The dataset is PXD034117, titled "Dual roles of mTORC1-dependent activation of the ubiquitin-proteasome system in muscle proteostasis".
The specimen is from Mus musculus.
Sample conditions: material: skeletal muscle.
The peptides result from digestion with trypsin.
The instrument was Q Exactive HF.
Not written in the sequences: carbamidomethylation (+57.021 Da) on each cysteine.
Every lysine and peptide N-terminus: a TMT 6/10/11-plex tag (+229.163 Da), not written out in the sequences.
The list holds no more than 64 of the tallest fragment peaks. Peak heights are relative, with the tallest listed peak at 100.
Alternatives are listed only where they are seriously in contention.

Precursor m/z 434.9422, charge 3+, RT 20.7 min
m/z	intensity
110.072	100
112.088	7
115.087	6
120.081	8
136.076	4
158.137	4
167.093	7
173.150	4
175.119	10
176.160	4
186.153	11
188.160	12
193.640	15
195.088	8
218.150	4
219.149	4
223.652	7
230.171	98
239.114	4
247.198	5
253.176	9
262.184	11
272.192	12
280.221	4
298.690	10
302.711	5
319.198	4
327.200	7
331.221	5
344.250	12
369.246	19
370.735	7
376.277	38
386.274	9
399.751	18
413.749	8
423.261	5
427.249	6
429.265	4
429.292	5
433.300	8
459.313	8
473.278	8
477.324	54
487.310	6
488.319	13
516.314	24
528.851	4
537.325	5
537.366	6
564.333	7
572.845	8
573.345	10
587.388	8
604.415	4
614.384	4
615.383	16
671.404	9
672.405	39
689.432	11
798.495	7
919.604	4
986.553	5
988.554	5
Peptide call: RFVGHTK
Confidence in the match: 99%
Competing matches: none close
Modifications: only the fixed ones
Molecular formula: C54[13C]8H101N15[15N]2O13
Calculated monoisotopic mass: 1301.7974 Da
Precursor error: +5.7 ppm
Share of listed intensity explained: 62%
Bonds covered: 5 of 6
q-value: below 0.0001
Observed mass: 1301.805 Da
Order not shown by the fragments: F2-V3
Interpreted peaks: {"110.072": "imm H", "112.088": "imm R-NH3", "120.081": "imm F", "167.093": "internal-GH-CO", "193.640": "b1 2+", "195.088": "internal-GH", "230.171": "cleaved tag", "239.114": "internal-HT", "298.690": "y3-H2O 2+", "327.200": "y4-H2O 2+", "376.277": "y1", "386.274": "b1", "413.749": "b5 2+", "429.265": "p-NH3 3+", "459.313": "y2-H2O", "477.324": "y2", "516.314": "b2-NH3", "604.415": "a3", "614.384": "y3", "615.383": "b3-NH3", "671.404": "y4", "672.405": "b4-NH3", "689.432": "b4"}